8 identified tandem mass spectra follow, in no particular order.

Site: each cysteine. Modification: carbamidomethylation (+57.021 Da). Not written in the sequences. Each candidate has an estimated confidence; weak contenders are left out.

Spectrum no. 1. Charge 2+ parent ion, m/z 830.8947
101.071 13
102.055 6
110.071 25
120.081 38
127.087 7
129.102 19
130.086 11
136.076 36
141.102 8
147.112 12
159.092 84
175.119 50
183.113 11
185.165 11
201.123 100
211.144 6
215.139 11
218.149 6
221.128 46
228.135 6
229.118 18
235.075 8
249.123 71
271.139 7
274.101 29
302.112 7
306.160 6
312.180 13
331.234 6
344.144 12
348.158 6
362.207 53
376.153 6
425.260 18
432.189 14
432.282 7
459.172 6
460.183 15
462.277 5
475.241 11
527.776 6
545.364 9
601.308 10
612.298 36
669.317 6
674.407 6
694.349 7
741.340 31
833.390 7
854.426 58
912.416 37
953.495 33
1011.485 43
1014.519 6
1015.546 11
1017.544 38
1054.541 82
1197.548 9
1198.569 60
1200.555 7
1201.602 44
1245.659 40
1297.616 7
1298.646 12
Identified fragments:
- y_1+ +R, 175.119
- y_2+ +H, 312.180
- y_3+ +Y, 475.241
- y_4+ +H, 612.298
- y_5+ +E, 741.340
- y_6+ +L, 854.426
- y_7+ +V, 953.495
- y_8+ +T, 1054.541
- y_8++, 527.776
- y_9+ +F, 1201.602
- y_9++, 601.308
- y_10++ +W, 694.349
- b_3+ +TGD, 274.101
- b_4+ +W, 460.183
- a_4+, 432.189
- TV-H2O internal, 183.113
- TV internal, 201.123
- FT-CO internal, 221.128
- FT internal, 249.123
- DW internal, 302.112
- E immonium, 102.055
- H immonium, 110.071
- F immonium, 120.081
- Y immonium, 136.076
- W immonium, 159.092
Candidates:
1. TGDWFTVLEHYHR - 99%

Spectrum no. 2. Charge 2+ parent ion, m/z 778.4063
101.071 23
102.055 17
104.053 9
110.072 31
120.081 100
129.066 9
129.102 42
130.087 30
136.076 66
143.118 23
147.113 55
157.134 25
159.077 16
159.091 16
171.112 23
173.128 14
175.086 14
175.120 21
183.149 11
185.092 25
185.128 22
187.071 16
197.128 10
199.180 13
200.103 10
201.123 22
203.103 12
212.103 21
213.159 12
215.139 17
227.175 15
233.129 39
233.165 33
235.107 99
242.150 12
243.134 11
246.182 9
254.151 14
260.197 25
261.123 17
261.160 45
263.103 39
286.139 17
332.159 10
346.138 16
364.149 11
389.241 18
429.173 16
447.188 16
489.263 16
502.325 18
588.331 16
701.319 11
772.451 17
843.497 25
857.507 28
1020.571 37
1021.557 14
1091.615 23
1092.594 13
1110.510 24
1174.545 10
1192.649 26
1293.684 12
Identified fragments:
- y_1+ +K, 147.113
- y_2+ +L, 260.197
- y_3+ +E, 389.241
- y_4+ +L, 502.325
- y_7+ +NQI, 857.507
- y_8+ +Y, 1020.571
- y_9+ +A, 1091.615
- y_10+ +T, 1192.649
- y_11+ +T, 1293.684
- b_2+ +DF, 263.103
- b_3+ +T, 364.149
- y_1-H2O+, 129.102
- y_1-NH3+, 130.087
- b_3-H2O+, 346.138
- b_4-H2O+, 447.188
- a_2+, 235.107
- TT-H2O internal, 185.092
- IL-CO internal, 199.180
- TT internal, 203.103
- LE-CO internal, 215.139
- IL internal, 227.175
- QI internal, 242.150
- LE internal, 243.134
- Q immonium, 101.071
- E immonium, 102.055
- F immonium, 120.081
- Y immonium, 136.076
Candidates:
1. DFTTAYNQILELK - 99%

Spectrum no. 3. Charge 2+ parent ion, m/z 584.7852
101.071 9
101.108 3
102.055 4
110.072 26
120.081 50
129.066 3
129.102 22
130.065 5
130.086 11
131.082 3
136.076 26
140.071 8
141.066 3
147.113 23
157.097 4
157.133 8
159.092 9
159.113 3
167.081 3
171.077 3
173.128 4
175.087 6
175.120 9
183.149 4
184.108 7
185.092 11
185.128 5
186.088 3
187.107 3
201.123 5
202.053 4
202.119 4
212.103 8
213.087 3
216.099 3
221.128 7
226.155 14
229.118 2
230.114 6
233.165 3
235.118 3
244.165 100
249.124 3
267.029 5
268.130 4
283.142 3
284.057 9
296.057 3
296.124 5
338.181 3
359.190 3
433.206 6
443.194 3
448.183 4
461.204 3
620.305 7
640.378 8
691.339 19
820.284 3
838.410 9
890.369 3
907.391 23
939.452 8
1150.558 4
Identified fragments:
- y_1+ +K, 147.113
- y_2+ +P, 244.165
- y_3+ +D, 359.190
- y_5+ +NF, 620.305
- y_6+ +A, 691.339
- y_7+ +F, 838.410
- y_8+ +T, 939.452
- b_2+ +QT, 230.114
- y_1-H2O+, 129.102
- y_1-NH3+, 130.086
- y_2-H2O+, 226.155
- b_2-H2O+, 212.103
- b_2-NH3+, 213.087
- b_4-NH3+, 461.204
- b_8-H2O+, 907.391
- a_1+, 101.071
- a_2+, 202.119
- AN internal, 186.088
- TF-CO internal, 221.128
- TF internal, 249.124
- ANFD internal, 448.183
- K immonium, 101.108
- F immonium, 120.081
Candidates:
1. QTTFANFDPK - 99%

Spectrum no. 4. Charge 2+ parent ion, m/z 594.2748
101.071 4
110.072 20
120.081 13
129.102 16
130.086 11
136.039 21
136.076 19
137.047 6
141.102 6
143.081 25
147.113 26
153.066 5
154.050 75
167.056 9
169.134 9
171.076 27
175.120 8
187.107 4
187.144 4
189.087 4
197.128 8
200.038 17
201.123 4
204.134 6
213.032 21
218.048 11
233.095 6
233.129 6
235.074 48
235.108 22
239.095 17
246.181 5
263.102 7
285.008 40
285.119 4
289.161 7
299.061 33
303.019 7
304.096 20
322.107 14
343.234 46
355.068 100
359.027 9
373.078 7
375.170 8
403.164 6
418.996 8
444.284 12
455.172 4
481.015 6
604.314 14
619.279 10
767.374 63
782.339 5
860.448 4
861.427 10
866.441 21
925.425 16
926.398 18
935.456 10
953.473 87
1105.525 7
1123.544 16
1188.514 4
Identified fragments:
- y_1+ +K, 147.113
- y_2+ +V, 246.181
- y_3+ +P, 343.234
- y_4+ +T, 444.284
- y_5+ +C, 604.314
- y_6+ +Y, 767.374
- y_7+ +V, 866.441
- y_8+ +S, 953.473
- b_2+ +SM(ox), 235.074
- b_3+ +S, 322.107
- y_1-H2O+, 129.102
- y_1-NH3+, 130.086
- y_8-H2O+, 935.456
- b_2-CH4SO+, 171.076
- b_3-H2O+, 304.096
- b_4-H2O+, 403.164
- Y immonium, 136.076
Candidates:
1. SM(ox)SVYCTPVK - 99%

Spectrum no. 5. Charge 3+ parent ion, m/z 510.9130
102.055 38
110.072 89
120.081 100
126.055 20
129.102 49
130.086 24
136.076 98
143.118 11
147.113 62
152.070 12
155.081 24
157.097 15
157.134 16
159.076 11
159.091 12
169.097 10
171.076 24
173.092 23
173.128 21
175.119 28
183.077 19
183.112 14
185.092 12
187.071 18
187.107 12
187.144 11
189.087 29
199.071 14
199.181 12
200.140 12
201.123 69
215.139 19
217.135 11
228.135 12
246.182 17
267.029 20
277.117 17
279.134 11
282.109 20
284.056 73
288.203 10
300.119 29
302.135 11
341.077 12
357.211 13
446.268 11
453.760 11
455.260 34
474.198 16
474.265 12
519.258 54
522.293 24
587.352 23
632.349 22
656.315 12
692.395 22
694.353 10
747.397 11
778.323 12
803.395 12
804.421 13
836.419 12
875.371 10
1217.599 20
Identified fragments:
- y_1+ +K, 147.113
- y_5+, 519.258
- y_6+ +H, 656.315
- y_7+ +F, 803.395
- y_11+, 1217.599
- y_1-H2O+, 129.102
- y_1-NH3+, 130.086
- y_2-NH3+, 277.117
- y_5-CH4SO+, 455.260
- b_2-H2O+, 199.071
- a_1+, 102.055
- a_2+, 189.087
- PSD-H2O internal, 282.109
- PSD internal, 300.119
- SDV internal, 302.135
- H immonium, 110.072
- F immonium, 120.081
Candidates:
1. ESPSDVLFHPAGM(ox)K - 90%

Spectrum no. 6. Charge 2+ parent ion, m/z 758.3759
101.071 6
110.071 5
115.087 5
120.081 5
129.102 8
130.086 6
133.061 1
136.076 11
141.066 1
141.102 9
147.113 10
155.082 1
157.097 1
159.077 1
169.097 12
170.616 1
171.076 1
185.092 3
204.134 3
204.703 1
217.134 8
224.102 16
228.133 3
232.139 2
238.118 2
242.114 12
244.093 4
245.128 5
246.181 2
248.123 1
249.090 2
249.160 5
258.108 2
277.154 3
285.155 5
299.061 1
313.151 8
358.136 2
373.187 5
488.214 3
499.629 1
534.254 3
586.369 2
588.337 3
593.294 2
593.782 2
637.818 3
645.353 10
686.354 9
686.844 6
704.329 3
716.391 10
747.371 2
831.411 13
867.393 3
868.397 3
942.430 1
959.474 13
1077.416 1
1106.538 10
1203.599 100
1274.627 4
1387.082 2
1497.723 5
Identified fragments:
- y_1+ +K, 147.113
- y_2+ +V, 246.181
- y_6+, 588.337
- y_7+ +G, 645.353
- y_8+ +A, 716.391
- y_9+ +D, 831.411
- y_10+ +Q, 959.474
- y_11+ +F, 1106.538
- y_12+ +P, 1203.599
- y_13+ +A, 1274.627
- y_13++, 637.818
- y_14++ +P, 686.354
- b_3+ +GSP, 242.114
- b_4+ +A, 313.151
- y_1-H2O+, 129.102
- y_1-NH3+, 130.086
- y_12-H2O++, 593.294
- y_12-NH3++, 593.782
- b_3-H2O+, 224.102
- a_4+, 285.155
- GT-H2O internal, 141.066
- PA-CO internal, 141.102
- GP internal, 155.082
- SP-CO internal, 157.097
- GT internal, 159.077
- PA internal, 169.097
- SP internal, 185.092
- PF-CO internal, 217.134
- QD internal, 244.093
- PF internal, 245.128
- PFQ internal, 373.187
- PFQD internal, 488.214
- Q immonium, 101.071
- F immonium, 120.081
Candidates:
1. GSPAPFQDAGPSGTVK - 99%

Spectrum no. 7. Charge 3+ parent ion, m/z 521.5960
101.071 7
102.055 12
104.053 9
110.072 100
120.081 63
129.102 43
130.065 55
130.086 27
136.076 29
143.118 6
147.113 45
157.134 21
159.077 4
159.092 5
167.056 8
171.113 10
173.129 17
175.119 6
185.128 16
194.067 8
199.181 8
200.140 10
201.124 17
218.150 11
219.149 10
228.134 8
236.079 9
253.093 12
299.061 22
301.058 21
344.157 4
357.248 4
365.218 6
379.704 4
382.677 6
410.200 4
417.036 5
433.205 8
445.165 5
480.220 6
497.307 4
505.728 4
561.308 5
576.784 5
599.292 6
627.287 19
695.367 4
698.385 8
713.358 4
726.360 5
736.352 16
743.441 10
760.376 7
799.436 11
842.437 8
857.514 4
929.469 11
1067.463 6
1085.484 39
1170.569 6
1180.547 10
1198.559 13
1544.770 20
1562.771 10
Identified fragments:
- y_1+ +K, 147.113
- y_2+ +A, 218.150
- y_3+ +F, 365.218
- y_6+ +YGL, 698.385
- y_7+ +T, 799.436
- y_12++, 713.358
- b_2+ +HD, 253.093
- b_4+ +LN, 480.220
- b_5+ +F, 627.287
- b_6++ +H, 382.677
- b_7++ +T, 433.205
- b_9+ +YG, 1085.484
- b_10+ +L, 1198.559
- y_1-H2O+, 129.102
- y_1-NH3+, 130.086
- y_2-H2O+, 200.140
- y_2-NH3+, 201.124
- b_8-H2O++, 505.728
- b_9-H2O+, 1067.463
- b_10-H2O+, 1180.547
- a_5+, 599.292
- a_10+, 1170.569
- precursor+, 1562.771
- GL-CO internal, 143.118
- GL internal, 171.113
- LN internal, 228.134
- H immonium, 110.072
- F immonium, 120.081
- Y immonium, 136.076
Candidates:
1. HDLNFHTYGLFAK - 99%

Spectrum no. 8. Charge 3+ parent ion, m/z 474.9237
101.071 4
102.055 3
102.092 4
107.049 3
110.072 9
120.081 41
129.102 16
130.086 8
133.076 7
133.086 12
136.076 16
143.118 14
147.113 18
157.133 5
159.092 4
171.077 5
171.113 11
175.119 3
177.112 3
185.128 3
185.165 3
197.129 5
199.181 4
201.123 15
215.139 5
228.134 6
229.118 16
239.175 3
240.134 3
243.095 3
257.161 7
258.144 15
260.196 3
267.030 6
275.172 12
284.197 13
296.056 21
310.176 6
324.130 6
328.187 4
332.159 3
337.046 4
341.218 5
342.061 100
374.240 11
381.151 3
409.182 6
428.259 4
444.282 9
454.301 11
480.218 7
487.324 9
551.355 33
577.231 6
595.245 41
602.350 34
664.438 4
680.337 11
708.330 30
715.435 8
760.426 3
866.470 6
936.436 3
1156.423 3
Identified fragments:
- y_1+ +K, 147.113
- y_2+ +Q, 275.172
- y_3+ +V, 374.240
- y_4+ +L, 487.324
- y_5+ +D, 602.350
- y_6+ +L, 715.435
- b_3+ +ADH, 324.130
- b_4+ +G, 381.151
- b_5+ +V, 480.218
- b_6+ +D, 595.245
- b_7+ +I, 708.330
- b_9+ +LD, 936.436
- y_1-H2O+, 129.102
- y_1-NH3+, 130.086
- y_2-H2O+, 257.161
- y_2-NH3+, 258.144
- b_6-H2O+, 577.231
- a_7+, 680.337
- VDI internal, 328.187
- LVQ internal, 341.218
- DHGV internal, 409.182
- Q immonium, 101.071
- H immonium, 110.072
Candidates:
1. ADHGVDILDLVQK - 99%

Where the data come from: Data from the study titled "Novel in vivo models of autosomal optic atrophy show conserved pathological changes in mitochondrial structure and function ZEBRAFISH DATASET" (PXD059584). Origin (species): Danio rerio. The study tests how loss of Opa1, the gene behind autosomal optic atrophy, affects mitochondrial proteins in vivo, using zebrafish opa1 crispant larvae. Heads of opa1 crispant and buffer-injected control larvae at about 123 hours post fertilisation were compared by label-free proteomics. Protease: trypsin. Spectrometer: Q Exactive. Fragment m/z values are singly charged equivalents where a charge could be assigned, and as recorded otherwise.